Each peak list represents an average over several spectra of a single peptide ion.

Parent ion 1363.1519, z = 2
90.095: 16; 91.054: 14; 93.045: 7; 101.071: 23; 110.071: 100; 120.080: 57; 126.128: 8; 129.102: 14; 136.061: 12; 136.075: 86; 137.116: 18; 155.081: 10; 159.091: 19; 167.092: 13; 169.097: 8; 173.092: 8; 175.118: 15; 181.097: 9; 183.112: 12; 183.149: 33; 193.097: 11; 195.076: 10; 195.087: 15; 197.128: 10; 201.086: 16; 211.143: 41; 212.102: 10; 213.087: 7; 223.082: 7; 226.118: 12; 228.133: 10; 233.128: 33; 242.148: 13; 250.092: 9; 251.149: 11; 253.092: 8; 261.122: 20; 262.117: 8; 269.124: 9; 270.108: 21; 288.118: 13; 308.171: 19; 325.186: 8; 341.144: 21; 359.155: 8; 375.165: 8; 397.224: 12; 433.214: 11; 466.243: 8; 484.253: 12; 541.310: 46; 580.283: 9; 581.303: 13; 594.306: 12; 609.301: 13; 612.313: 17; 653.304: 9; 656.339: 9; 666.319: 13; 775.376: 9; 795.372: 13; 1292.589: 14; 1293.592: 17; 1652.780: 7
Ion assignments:
101.071 → immonium Q
110.071 → immonium H
120.080 → immonium F
159.091 → immonium W
173.092 → a2
175.118 → y1
201.086 → b2
270.108 → b3-H2O
288.118 → b3
308.171 → int(LHG)
341.144 → b4-H2O
359.155 → b4
433.214 → y4
580.283 → y5
581.303 → a6
609.301 → b6
666.319 → b7
795.372 → y7
1292.589 → y11-NH3
1293.592 → y11-NH3+i
Leading candidate: AESALHGFSSSIASAWNTLSQFGSNR (0.90)
PTMs: none
Share of listed intensity explained: 39%
Source protein: Protein TraG (traG, P33790)

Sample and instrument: Species of origin: Escherichia coli. Precursors were fragmented using HCD.